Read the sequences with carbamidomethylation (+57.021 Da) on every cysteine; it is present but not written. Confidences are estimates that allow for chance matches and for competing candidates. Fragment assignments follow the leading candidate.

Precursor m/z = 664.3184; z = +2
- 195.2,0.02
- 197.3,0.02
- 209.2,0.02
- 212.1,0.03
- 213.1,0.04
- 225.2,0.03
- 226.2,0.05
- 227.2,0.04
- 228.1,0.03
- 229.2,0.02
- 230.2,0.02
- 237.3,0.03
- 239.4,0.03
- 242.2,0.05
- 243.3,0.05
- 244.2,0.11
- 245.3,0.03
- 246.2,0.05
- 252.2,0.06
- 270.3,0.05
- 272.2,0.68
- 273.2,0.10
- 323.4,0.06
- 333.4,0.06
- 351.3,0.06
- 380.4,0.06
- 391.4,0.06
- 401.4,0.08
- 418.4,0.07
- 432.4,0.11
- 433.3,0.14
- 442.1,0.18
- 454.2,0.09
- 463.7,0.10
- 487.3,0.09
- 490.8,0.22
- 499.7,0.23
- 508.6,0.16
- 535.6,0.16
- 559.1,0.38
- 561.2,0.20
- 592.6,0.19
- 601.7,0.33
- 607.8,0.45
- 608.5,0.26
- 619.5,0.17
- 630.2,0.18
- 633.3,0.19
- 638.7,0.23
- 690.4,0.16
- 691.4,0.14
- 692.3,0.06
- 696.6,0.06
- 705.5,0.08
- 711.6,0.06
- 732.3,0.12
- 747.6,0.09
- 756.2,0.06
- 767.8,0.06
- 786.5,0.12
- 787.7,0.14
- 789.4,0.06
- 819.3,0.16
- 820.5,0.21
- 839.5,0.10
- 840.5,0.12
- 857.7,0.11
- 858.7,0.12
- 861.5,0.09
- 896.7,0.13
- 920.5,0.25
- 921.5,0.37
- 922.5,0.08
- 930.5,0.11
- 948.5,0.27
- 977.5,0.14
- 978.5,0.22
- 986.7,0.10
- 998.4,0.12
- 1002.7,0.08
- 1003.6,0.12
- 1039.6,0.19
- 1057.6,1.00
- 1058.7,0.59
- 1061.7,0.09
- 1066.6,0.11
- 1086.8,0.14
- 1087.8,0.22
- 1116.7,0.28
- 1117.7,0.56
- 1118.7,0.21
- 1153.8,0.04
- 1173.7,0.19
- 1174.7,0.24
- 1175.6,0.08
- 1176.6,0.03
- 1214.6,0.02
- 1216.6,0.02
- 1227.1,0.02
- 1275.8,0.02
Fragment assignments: nothing assigned
Match: no reliable match

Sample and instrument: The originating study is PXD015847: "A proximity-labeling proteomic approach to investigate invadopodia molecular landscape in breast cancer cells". Taxon: Homo sapiens. Experimental condition: strain: MDA-MB-231; material: cells; extract: avidin pulldown of biotinylated proteins. Proteins were subjected to digestion with trypsin. The peptides were measured on LTQ Orbitrap Velos. Low-resolution MS/MS; allow 0.5 m/z on fragment masses.